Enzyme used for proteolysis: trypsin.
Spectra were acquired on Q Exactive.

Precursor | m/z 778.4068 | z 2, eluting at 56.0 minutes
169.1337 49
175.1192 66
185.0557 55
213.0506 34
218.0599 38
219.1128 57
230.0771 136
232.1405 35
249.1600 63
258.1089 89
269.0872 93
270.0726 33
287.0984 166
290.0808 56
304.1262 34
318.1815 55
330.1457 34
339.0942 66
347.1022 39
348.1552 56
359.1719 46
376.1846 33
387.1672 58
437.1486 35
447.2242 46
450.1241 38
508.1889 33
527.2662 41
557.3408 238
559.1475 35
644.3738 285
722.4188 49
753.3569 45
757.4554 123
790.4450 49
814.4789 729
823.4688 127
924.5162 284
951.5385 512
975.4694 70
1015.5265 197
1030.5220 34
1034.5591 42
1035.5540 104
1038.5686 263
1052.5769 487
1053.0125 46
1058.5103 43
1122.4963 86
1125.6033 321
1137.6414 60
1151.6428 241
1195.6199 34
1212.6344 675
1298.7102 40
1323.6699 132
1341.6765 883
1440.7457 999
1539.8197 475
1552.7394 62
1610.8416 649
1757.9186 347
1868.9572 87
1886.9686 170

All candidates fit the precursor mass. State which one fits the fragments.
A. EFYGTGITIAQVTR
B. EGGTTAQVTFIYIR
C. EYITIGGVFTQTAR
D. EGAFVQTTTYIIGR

Select D (EGAFVQTTTYIIGR). b and y ions matched to peaks: 1 for A, 1 for B, 1 for C and 9 for D.

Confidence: 99%
Ions assigned:
ion	m/z
y(1)	175.1192
y(2)	232.1405
y(6)	722.4188
y(7)	823.4688
y(8)	924.5162
y(9)	1052.5769
y(10)	1151.6428
y(11)	1298.7102
b(3)	258.1089
y(9)-H2O	1034.5591
y(9)-NH3	1035.5540
b(4)-H2O	387.1672
Probably co-isolated: DNGC(+57.02)EFAVVESSSHGLSPLTAR, charge 3, m/z 778.36; its peaks: b(2) 230.0771, b(3) 287.0984, y(5) 557.3408, y(6) 644.3738, y(7) 757.4554, y(8) 814.4789, y(9) 951.5385, y(10) 1038.5686, y(11) 1125.6033, y(12) 1212.6344, y(13) 1341.6765, y(14) 1440.7457, y(15) 1539.8197, y(16) 1610.8416, y(17) 1757.9186, y(18) 1886.9686